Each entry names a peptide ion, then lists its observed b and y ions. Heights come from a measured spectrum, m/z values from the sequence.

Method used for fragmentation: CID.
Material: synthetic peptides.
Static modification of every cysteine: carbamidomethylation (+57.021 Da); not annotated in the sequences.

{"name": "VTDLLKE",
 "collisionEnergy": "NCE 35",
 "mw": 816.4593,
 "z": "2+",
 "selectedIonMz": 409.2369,
 "ms2": [
  {"mz": 148.060, "rel": 16.0, "label": "y1+"},
  {"mz": 201.123, "rel": 35.0, "label": "b2+"},
  {"mz": 276.155, "rel": 11.0, "label": "y2+"},
  {"mz": 316.150, "rel": 7.0, "label": "b3+"},
  {"mz": 335.710, "rel": 2.0, "label": "b6++"},
  {"mz": 359.703, "rel": 2.0, "label": "y6++"},
  {"mz": 389.239, "rel": 14.0, "label": "y3+"},
  {"mz": 429.234, "rel": 6.0, "label": "b4+"},
  {"mz": 502.324, "rel": 11.0, "label": "y4+"},
  {"mz": 542.318, "rel": 24.0, "label": "b5+"},
  {"mz": 617.350, "rel": 100.0, "label": "y5+"},
  {"mz": 670.413, "rel": 17.0, "label": "b6+"},
  {"mz": 718.398, "rel": 21.0, "label": "y6+"}
]}

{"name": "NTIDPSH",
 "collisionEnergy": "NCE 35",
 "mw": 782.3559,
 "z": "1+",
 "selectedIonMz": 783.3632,
 "ms2": [
  {"mz": 243.109, "rel": 3.0, "label": "y2+"},
  {"mz": 329.182, "rel": 1.0, "label": "b3+"},
  {"mz": 340.162, "rel": 100.0, "label": "y3+"},
  {"mz": 444.209, "rel": 9.0, "label": "b4+"},
  {"mz": 455.188, "rel": 31.0, "label": "y4+"},
  {"mz": 541.262, "rel": 6.0, "label": "b5+"},
  {"mz": 568.273, "rel": 15.0, "label": "y5+"},
  {"mz": 628.294, "rel": 12.0, "label": "b6+"},
  {"mz": 669.320, "rel": 7.0, "label": "y6+"}
]}

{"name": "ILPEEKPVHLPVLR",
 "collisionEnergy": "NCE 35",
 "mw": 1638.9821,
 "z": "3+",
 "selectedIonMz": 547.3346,
 "ms2": [
  {"mz": 227.175, "rel": 11.1, "label": "b2+"},
  {"mz": 465.798, "rel": 13.9, "label": "y8++"},
  {"mz": 484.324, "rel": 11.1, "label": "y4+"},
  {"mz": 529.845, "rel": 5.6, "label": "y9++"},
  {"mz": 578.840, "rel": 5.6, "label": "b10++"},
  {"mz": 594.367, "rel": 2.8, "label": "y10++"},
  {"mz": 707.414, "rel": 100.0, "label": "y12++"}
]}

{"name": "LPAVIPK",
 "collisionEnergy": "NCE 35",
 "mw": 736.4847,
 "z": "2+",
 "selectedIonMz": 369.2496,
 "ms2": [
  {"mz": 211.144, "rel": 8.0, "label": "b2+"},
  {"mz": 244.166, "rel": 4.0, "label": "y2+"},
  {"mz": 282.181, "rel": 2.0, "label": "b3+"},
  {"mz": 312.708, "rel": 100.0, "label": "y6++"},
  {"mz": 357.250, "rel": 3.0, "label": "y3+"},
  {"mz": 381.250, "rel": 2.0, "label": "b4+"},
  {"mz": 456.318, "rel": 3.0, "label": "y4+"},
  {"mz": 494.334, "rel": 3.0, "label": "b5+"},
  {"mz": 527.355, "rel": 26.0, "label": "y5+"},
  {"mz": 624.408, "rel": 21.0, "label": "y6+"}
]}